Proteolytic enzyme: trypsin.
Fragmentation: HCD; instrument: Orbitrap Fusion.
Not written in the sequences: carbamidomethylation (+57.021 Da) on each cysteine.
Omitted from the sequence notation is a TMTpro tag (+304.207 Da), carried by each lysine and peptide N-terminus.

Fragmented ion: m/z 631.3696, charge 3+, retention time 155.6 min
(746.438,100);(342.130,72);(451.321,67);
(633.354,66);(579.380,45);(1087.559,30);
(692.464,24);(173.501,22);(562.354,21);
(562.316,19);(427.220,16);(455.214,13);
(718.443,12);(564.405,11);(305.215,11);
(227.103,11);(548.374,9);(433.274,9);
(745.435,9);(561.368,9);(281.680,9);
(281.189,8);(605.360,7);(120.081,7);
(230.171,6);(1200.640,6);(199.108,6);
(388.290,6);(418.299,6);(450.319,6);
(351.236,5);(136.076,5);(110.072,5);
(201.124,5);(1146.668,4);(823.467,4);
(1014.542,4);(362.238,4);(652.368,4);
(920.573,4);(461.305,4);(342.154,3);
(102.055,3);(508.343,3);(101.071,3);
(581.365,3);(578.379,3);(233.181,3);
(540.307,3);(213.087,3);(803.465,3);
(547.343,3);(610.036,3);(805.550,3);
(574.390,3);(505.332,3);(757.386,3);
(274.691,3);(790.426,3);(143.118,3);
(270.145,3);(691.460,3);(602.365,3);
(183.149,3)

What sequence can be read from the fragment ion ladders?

With m/z 631.3696 and charge 3+, the precursor has a neutral mass of 1891.087 Da.

y series from the C-terminal end, starting value H2O + H+ (19.018):
y1 451.321: +432.303 = K(+304.21)
y2 579.380: +128.059 = Q
y3 692.464: +113.084 = L/I
y4 805.550: +113.086 = L/I
y5 920.573: +115.023 = D
y7 1146.668: +226.095 = a mass that would fit E + P
Remainder from the last y ion to MH+: 745.43 = unidentified residues

b ladder as read from the N-terminus, with a proton (1.007) as the base:
b1 433.274: +432.267 = Q with the terminal +304.21
b2 562.316: +129.042 = E
b3 633.354: +71.038 = A
b4 746.438: +113.084 = L/I
b ion 1087.559: +341.121 = unidentified residues
b ion 1200.640: +113.081 = L/I
Beyond the last b ion, up to the whole peptide (MH+, less water): 673.44 = unidentified residues

Sequence with mass gaps: QEAL[226.095 Da]DLLQK. Leu and Ile weigh the same, so both are written L.

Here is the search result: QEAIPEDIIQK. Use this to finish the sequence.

- PE: calculated 226.095, observed 226.095
Calculated mass 1891.091 Da; observed 1891.087 Da.

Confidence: near certain, 99%
Fragment ions:
y1: 451.321
y2: 579.380
y3: 692.464
y4: 805.550
y5: 920.573
y7: 1146.668
b1: 433.274
b2: 562.316
b3: 633.354
b4: 746.438
b7: 1087.559
b8: 1200.640
y2-H2O: 561.368
y2-NH3: 562.354
y2-NH3 2+: 281.680
a3: 605.360
a4: 718.443
internal PE-CO: 199.108
internal PE: 227.103
internal PED: 342.130
internal IPED: 455.214
Q immonium: 101.071
E immonium: 102.055
intact tag: 305.215